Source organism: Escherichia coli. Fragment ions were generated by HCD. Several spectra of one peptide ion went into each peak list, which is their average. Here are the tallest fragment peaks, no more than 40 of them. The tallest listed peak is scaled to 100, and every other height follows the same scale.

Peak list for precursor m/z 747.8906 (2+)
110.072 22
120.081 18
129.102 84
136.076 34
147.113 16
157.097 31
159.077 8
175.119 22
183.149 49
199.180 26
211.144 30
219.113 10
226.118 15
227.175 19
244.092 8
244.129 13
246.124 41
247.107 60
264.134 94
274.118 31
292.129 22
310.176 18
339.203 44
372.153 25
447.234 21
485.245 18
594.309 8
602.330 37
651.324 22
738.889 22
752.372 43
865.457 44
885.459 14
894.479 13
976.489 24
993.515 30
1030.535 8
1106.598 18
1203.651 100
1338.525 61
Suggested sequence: QYPLQLTGFHYK
Estimated probability: 0.99
Competing matches: -
Modifications: none
Elemental formula: C72H103N17O18
Explained intensity: 71%
Cleavages seen: 10 of 11
Protein match: Dimethyl sulfoxide reductase DmsA (dmsA, P18775)
Species: Escherichia coli
Order not shown by the fragments: Q1-Y2
Peak identities:
110.072 22 imm H
120.081 18 imm F
129.102 84 y1-H2O
136.076 34 imm Y
147.113 16 y1
157.097 31 ?
159.077 8 internal-TG
175.119 22 ?
183.149 49 internal-PL-CO
199.180 26 ?
211.144 30 internal-PL
219.113 10 ?
226.118 15 ?
227.175 19 ?
244.092 8 ?
244.129 13 ?
246.124 41 ?
247.107 60 ?
264.134 94 a2
274.118 31 b2-H2O
292.129 22 b2
310.176 18 y2
339.203 44 internal-PLQ
372.153 25 b3-NH3
447.234 21 y3
485.245 18 ?
594.309 8 y4
602.330 37 y10²⁺
651.324 22 y5
738.889 22 precursor-H2O²⁺
752.372 43 y6
865.457 44 y7
885.459 14 ?
894.479 13 ?
976.489 24 y8-NH3
993.515 30 y8
1030.535 8 b9-H2O
1106.598 18 y9
1203.651 100 y10
1338.525 61 ?